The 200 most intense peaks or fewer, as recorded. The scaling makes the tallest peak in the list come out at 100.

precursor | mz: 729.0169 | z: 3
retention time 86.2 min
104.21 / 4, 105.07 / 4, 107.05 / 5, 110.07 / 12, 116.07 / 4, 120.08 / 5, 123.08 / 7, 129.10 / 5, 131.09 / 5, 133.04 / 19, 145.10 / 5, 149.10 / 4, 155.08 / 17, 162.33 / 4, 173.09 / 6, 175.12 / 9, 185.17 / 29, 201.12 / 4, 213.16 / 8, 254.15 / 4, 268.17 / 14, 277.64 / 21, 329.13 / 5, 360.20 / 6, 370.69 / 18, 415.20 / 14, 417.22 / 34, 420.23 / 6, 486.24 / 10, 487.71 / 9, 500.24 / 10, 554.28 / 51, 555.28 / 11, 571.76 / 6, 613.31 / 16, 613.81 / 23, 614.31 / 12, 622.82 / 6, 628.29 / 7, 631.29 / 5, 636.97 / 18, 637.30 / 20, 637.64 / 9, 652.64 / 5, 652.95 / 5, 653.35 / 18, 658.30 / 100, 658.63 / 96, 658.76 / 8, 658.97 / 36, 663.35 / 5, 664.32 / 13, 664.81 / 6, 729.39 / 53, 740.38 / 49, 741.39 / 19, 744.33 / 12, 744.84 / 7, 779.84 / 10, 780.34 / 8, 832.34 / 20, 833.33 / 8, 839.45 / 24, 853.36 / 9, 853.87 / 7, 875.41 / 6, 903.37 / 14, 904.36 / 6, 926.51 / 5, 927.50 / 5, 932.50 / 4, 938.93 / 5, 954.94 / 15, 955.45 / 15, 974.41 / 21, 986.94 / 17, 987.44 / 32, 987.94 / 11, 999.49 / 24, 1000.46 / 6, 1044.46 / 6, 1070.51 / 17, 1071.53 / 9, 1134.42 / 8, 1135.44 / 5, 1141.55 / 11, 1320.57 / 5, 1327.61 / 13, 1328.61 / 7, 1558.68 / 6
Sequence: VIPGLM[Oxidation]AC[Carbamidomethyl]GEAAC[Carbamidomethyl]VSVHGANR, probability 99%
Calculated monoisotopic mass: 2184.0238 Da; Precursor neutral mass: 2184.029 Da
Fragment assignments: 175.12 -> y1, 360.20 -> y3, 417.22 -> y4, 554.28 -> y5, 277.64 -> y5++, 653.35 -> y6, 740.38 -> y7, 370.69 -> y7++, 839.45 -> y8, 420.23 -> y8++, 999.49 -> y9, 500.24 -> y9++, 1070.51 -> y10, 1141.55 -> y11, 1327.61 -> y13, 664.32 -> y13++, 744.33 -> y14++, 1558.68 -> y15, 779.84 -> y15++, 853.36 -> y16++, 986.94 -> y19++, 658.30 -> y19+++, 213.16 -> b2, 954.94 -> y19-CH4SO++, 185.17 -> a2, 155.08 -> int(PG), 268.17 -> int(IPG), 415.20 -> int(PGLM[Oxidation]), 486.24 -> int(PGLM[Oxidation]A), 110.07 -> Imm-H, 133.04 -> Imm-C(cam), 555.28 -> y5 isotope, 658.63 -> y19+++ isotope, 658.97 -> y19+++ 2nd isotope, 664.81 -> y13++ isotope, 741.39 -> y7 isotope, 780.34 -> y15++ isotope, 853.87 -> y16++ isotope, 955.45 -> y19-CH4SO++ isotope, 987.44 -> y19++ isotope, 987.94 -> y19++ 2nd isotope, 1328.61 -> y13 isotope

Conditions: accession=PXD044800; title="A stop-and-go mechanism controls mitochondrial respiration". The sample is from Saccharomyces cerevisiae. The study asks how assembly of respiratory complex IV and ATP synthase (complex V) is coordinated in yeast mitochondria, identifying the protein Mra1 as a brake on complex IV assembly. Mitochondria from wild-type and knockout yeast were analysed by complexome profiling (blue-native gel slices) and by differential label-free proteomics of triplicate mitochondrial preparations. The protease here was trypsin. Instrument used: Orbitrap Exploris 480.